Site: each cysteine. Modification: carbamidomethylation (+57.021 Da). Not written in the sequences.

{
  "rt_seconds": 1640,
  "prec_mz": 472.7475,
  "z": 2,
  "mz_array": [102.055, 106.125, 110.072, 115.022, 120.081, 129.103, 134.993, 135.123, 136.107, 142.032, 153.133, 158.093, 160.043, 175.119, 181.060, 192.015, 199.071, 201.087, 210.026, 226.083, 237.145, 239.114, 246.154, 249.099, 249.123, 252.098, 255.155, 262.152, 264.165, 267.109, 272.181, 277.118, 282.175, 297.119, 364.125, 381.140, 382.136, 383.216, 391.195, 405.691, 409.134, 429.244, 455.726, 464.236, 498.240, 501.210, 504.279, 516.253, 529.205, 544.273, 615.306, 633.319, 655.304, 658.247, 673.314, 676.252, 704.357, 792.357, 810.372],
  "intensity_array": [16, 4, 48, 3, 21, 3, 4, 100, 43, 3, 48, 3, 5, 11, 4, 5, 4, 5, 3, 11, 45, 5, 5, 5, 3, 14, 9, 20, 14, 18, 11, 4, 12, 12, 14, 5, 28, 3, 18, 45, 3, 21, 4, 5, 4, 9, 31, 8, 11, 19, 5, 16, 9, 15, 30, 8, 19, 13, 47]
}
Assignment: K[+6.0201]HEDFEK[+6.0201]
Est. probability: 99%
Modified residues: a heavy SILAC label on K1 and a heavy SILAC label on K7 | Formula: C29[13C]12H61N11O14 | Calculated mass: 943.4802 Da | Share of listed intensity explained: 67% | Cleavages seen: 6 of 6 | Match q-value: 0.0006 | Protein: Spectrin alpha chain, non-erythrocytic 1 (Sptan1, P16546) | Taxon: Mus musculus | Neutral mass: 943.480 Da | Residues the ladder does not order: none
Peak labels:
102.06 → E immonium
110.07 → H immonium
120.08 → F immonium
135.12 → y1-H2O
136.11 → y1-NH3
153.13 → y1
239.11 → int(HE-CO)
249.10 → int(HE-H2O)
249.12 → int(FE-CO)
255.16 → b2-NH3
264.17 → y2-H2O
267.11 → int(HE)
272.18 → b2
277.12 → int(FE)
282.18 → y2
364.13 → int(HED-H2O)
382.14 → int(HED)
383.22 → b3-H2O
405.69 → y6(2+)
429.24 → y3
464.24 → p-NH3(2+)
498.24 → b4-H2O
516.25 → b4
529.21 → int(HEDF)
544.27 → y4
655.30 → y5-H2O
673.31 → y5
792.36 → b6
810.37 → y6

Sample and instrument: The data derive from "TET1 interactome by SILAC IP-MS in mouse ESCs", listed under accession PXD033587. Species of origin: Mus musculus. Experimental condition: material: embryonic stem cells; silac mix: Tet1 FLAG IP (light) vs empty vector IP (heavy). Protein digestion was performed with trypsin. Fragmentation: HCD; instrument: LTQ Orbitrap Velos.